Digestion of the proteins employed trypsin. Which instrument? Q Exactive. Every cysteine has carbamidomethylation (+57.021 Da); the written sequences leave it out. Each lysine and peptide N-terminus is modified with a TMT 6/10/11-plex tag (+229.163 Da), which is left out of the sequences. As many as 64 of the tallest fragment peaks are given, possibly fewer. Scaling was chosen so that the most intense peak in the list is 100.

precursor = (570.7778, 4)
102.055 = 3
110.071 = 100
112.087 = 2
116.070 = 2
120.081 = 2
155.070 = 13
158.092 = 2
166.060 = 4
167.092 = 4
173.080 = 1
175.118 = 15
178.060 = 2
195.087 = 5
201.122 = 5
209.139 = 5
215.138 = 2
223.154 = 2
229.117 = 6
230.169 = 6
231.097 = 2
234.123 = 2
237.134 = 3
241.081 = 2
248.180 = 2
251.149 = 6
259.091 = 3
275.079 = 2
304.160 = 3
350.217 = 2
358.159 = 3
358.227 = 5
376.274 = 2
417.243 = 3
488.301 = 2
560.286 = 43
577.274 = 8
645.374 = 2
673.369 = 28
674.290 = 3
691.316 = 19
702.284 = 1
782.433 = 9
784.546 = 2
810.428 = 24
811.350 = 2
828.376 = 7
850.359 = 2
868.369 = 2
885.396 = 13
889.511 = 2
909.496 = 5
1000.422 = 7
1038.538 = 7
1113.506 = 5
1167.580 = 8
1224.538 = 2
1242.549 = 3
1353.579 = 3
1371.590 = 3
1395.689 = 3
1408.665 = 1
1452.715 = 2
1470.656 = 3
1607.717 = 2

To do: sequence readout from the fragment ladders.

The precursor ion (m/z 570.7778, charge 4+) has a neutral mass of 2279.082 Da.

Start at 19.018 (water plus a proton) and follow the y series from the C-terminus:
y1 175.118: +156.100 = R
y2 304.160: +129.042 = E
y3 417.243: +113.083 = L/I
y4 577.274: +160.031 = C(+57.02)
y5 691.316: +114.042 = N
y6 828.376: +137.060 = H
y7 885.396: +57.020 = G
y8 1000.422: +115.026 = D
y9 1113.506: +113.084 = L/I
y10 1242.549: +129.043 = E
y11 1371.590: +129.041 = E
y12 1470.656: +99.066 = V
y13 1607.717: +137.061 = H
Interval from the last y ion to the full peptide (MH+): 672.37 = residues left unassigned

b series, read from the N-terminus, starting from a proton (1.007):
b1 358.227: +357.220 = Q with the terminal +229.16
b3 560.286: +202.059 = maybe A + M, or D + S; order not shown
b4 673.369: +113.083 = L/I
b5 810.428: +137.059 = H
b6 909.496: +99.068 = V
b7 1038.538: +129.042 = E
b8 1167.580: +129.042 = E
b10 1395.689: +228.109 = maybe D + L/I, or E + V, or M + P; order not shown
b11 1452.715: +57.026 = G

These steps get as far as Q[gap 202.059]LHVEELDGHNCLER, leaving the gaps open. Each L may be isoleucine.

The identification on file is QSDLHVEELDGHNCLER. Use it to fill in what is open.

SD accounts for the 202.059 gap (calc. 202.059).
The peptide's calculated mass is 2279.080 Da.

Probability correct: 0.99
Marked peaks:
y1: 175.118
y2: 304.160
y3: 417.243
y4: 577.274
y5: 691.316
y6: 828.376
y7: 885.396
y8: 1000.422
y9: 1113.506
y10: 1242.549
y11: 1371.590
y12: 1470.656
y13: 1607.717
b1: 358.227
b3: 560.286
b4: 673.369
b5: 810.428
b6: 909.496
b7: 1038.538
b8: 1167.580
b10: 1395.689
b11: 1452.715
y1-NH3: 158.092
y5-NH3: 674.290
y6-NH3: 811.350
y7-NH3: 868.369
y10-H2O: 1224.538
y11-H2O: 1353.579
a4: 645.374
a5: 782.433
internal-GH-CO: 167.092
internal-GH: 195.087
internal-DL-CO: 201.122
internal-HV-CO: 209.139
internal-LH-CO: 223.154
internal-DL: 229.117
internal-EE-CO: 231.097
internal-HV: 237.134
internal-EE-H2O: 241.081
internal-LH: 251.149
internal-EE: 259.091
internal-NC: 275.079
internal-LHV: 350.217
internal-VEE: 358.159
E immonium: 102.055
H immonium: 110.071
R-NH3 immonium: 112.087
intact tag: 230.169